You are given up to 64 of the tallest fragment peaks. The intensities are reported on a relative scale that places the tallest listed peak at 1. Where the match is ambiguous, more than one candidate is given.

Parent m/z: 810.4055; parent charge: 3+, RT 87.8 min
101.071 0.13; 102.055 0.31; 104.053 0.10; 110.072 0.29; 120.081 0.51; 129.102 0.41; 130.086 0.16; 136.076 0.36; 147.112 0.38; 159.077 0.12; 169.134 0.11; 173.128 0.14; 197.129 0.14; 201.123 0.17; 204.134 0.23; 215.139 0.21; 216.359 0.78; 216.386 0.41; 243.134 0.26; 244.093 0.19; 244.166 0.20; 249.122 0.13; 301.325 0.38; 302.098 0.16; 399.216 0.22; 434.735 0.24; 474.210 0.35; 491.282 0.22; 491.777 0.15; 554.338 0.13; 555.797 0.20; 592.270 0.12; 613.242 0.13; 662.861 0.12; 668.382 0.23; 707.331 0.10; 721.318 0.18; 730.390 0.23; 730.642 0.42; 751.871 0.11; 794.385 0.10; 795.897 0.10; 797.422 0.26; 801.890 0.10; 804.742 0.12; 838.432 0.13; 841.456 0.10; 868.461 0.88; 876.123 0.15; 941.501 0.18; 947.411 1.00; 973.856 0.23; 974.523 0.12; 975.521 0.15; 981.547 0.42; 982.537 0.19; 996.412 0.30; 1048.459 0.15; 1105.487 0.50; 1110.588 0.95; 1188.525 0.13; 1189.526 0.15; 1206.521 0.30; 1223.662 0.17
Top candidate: RNGLLNEALELTGTPEEEQMGK
Assignment confidence: 99%
Mods: none; Monoisotopic mass: 2428.1904 Da; Precursor error: +1.8 ppm; Matched intensity: 59%; Bonds covered: 14 of 21; Protein's organism: Mus musculus; Precursor neutral mass: 2428.195 Da
Marked peaks: y1 = 147.112, y2 = 204.134, y5 = 592.270, y6 = 721.318, y8 = 947.411, y8++ = 474.210, y9 = 1048.459, y10 = 1105.487, y11 = 1206.521, b5 = 554.338, b6 = 668.382, b7 = 797.422, b7++ = 399.216, b8 = 868.461, b8++ = 434.735, b9 = 981.547, b9++ = 491.282, b10 = 1110.588, b10++ = 555.797, b11 = 1223.662, b12++ = 662.861, y1-H2O = 129.102, y1-NH3 = 130.086, y11-H2O = 1188.525, int(TG) = 159.077, int(LT-H2O) = 197.129, int(LT) = 215.139, int(LE) = 243.134, int(NE) = 244.093, int(PEEEQ) = 613.242, immonium Q = 101.071, immonium E = 102.055, immonium M = 104.053, y11-H2O isotope = 1189.526

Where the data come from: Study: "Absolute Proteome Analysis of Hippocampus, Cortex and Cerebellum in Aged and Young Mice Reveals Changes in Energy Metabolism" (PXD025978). Taxonomy: Mus musculus. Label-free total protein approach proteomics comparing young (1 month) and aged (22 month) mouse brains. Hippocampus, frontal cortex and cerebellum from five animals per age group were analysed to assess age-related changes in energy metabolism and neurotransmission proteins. Sample details: strain: C57BL/10J; extract: SDS lysate, MED FASP LysC and trypsin digest. The digest was prepared with trypsin. Instrument = Q Exactive HF; fragmentation = HCD.